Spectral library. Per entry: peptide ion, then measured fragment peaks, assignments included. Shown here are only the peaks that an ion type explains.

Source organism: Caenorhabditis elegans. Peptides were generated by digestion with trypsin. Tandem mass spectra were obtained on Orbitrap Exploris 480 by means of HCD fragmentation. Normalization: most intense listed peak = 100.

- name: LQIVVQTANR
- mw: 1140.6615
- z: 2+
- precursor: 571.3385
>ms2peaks
(175.118 53) (y1),
(225.122 18) (b2-NH3),
(242.148 100) (b2),
(355.235 20) (b3),
(505.790 11) (y9-H2O^2+),
(589.302 29) (y5),
(688.365 58) (y6),
(787.440 65) (y7),
(900.521 95) (y8)
Conf.: 99%

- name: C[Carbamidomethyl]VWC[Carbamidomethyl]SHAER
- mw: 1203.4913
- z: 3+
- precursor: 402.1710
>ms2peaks
(133.042 40) (a1),
(159.091 55) (W immonium),
(175.118 34) (y1),
(232.110 100) (a2),
(256.632 18) (y4^2+),
(260.105 10) (b2),
(375.199 25) (y3),
(380.159 28) (y6^2+),
(396.165 10) (precursor-H2O^3+),
(464.688 87) (y7-NH3^2+),
(473.201 47) (y7^2+),
(512.257 12) (y4),
(599.284 49) (y5),
(759.319 39) (y6)
Conf.: 99%

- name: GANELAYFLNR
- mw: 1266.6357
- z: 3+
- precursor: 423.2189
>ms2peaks
(120.080 100) (F immonium),
(136.075 95) (Y immonium),
(175.117 35) (y1),
(216.097 16) (NE-CO internal),
(244.091 19) (NE internal),
(275.156 16) (y4^2+),
(289.162 33) (y2),
(402.243 76) (y3),
(549.312 54) (y4),
(712.384 23) (y5),
(783.412 18) (y6)
Conf.: 99%

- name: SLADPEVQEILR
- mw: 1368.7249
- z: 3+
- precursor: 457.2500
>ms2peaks
(173.128 100) (a2),
(175.119 27) (y1),
(201.122 39) (b2),
(288.201 20) (y2),
(342.127 23) (DPE internal),
(387.191 19) (b4),
(401.286 33) (y3),
(483.278 22) (y8-H2O^2+),
(530.327 77) (y4),
(613.288 33) (b6),
(641.354 23) (y5-NH3),
(658.389 55) (y5),
(757.451 26) (y6)
Conf.: 99%